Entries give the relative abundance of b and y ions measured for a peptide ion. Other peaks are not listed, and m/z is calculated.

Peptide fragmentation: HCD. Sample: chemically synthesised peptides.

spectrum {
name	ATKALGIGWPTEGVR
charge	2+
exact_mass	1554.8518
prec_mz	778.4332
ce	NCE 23
| m/z | Abund | Ion |
| --- | --- | --- |
| 175.1190 | 5 | y1 |
| 301.1870 | 14 | b3 |
| 331.2088 | 10 | y3 |
| 372.2242 | 30 | b4 |
| 485.3082 | 36 | b5 |
| 542.3297 | 13 | b6 |
| 655.4138 | 46 | b7 |
| 658.3519 | 58 | y6 |
| 692.3908 | 27 | y13++ |
| 712.4352 | 14 | b8 |
| 844.4312 | 26 | y7 |
| 898.5145 | 32 | b9 |
| 901.4526 | 100 | y8 |
| 1014.5367 | 18 | y9 |
| 1071.5582 | 81 | y10 |
| 1184.6422 | 35 | y11 |
| 1255.6793 | 31 | y12 |
}

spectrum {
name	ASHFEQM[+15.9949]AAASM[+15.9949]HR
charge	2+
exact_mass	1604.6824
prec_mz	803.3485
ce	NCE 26
| m/z | Abund | Ion |
| --- | --- | --- |
| 175.1190 | 19 | y1 |
| 296.1353 | 40 | b3 |
| 312.1779 | 7 | y2 |
| 443.2037 | 23 | b4 |
| 459.2133 | 9 | y3 |
| 546.2453 | 25 | y4 |
| 572.2463 | 29 | b5 |
| 617.2824 | 26 | y5 |
| 655.7844 | 8 | y11++ |
| 688.3195 | 18 | y6 |
| 700.3049 | 18 | b6 |
| 724.3139 | 100 | y12++ |
| 759.3566 | 20 | y7 |
| 767.8299 | 13 | y13++ |
| 847.3403 | 18 | b7 |
| 906.3920 | 14 | y8 |
| 918.3774 | 15 | b8 |
| 989.4146 | 19 | b9 |
| 1034.4506 | 21 | y9 |
| 1060.4517 | 15 | b10 |
| 1163.4932 | 21 | y10 |
| 1310.5616 | 21 | y11 |
}

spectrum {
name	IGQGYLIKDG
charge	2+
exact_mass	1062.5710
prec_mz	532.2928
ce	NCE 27
| m/z | Abund | Ion |
| --- | --- | --- |
| 171.1128 | 32 | b2 |
| 191.0663 | 28 | y2 |
| 299.1714 | 41 | b3 |
| 319.1612 | 100 | y3 |
| 356.1928 | 12 | b4 |
| 432.2453 | 43 | y4 |
| 447.2400 | 28 | y8++ |
| 475.7507 | 5 | y9++ |
| 494.7767 | 9 | b9++ |
| 519.2562 | 12 | b5 |
| 545.3293 | 32 | y5 |
| 632.3402 | 23 | b6 |
| 708.3926 | 17 | y6 |
| 745.4243 | 15 | b7 |
| 765.4141 | 58 | y7 |
| 873.5193 | 4 | b8 |
| 893.4727 | 11 | y8 |
| 950.4942 | 58 | y9 |
}